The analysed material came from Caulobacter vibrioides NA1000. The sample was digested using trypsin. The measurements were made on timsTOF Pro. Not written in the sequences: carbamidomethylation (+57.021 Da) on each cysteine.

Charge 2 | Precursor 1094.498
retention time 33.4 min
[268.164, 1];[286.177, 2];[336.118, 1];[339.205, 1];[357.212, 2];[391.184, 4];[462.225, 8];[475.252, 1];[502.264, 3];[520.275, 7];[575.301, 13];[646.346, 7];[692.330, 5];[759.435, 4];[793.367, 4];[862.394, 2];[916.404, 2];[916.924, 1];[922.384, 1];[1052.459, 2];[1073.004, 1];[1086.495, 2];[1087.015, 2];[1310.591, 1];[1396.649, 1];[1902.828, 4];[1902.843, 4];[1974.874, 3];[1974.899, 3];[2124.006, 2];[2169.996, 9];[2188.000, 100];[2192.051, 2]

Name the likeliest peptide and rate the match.
LTAAYGDTSGDTEM(+15.99)LAIADEK
Certainty: 99%

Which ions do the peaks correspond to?
268.164 (b3-H2O), 286.177 (b3), 336.118 (int. YGD), 339.205 (b4-H2O), 357.212 (b4), 391.184 (y3), 462.225 (y4), 502.264 (b5-H2O), 520.275 (b5), 575.301 (y5), 646.346 (y6), 692.330 (b7), 759.435 (y7), 793.367 (b8), 862.394 (b9-H2O), 916.404 (y17++), 1052.459 (b11), 1902.828 (y18), 2188.000 (parent)

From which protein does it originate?
Protein CicA (cicA, B8GX15), residues 192 to 212.

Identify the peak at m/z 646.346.
You are looking at y6 at m/z 646.346, which corresponds to the last 6 residues (AIADEK), charge 1+.

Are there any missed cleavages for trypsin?
Zero.

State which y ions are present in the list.
y3, y4, y5, y6, y7, y17 and y18.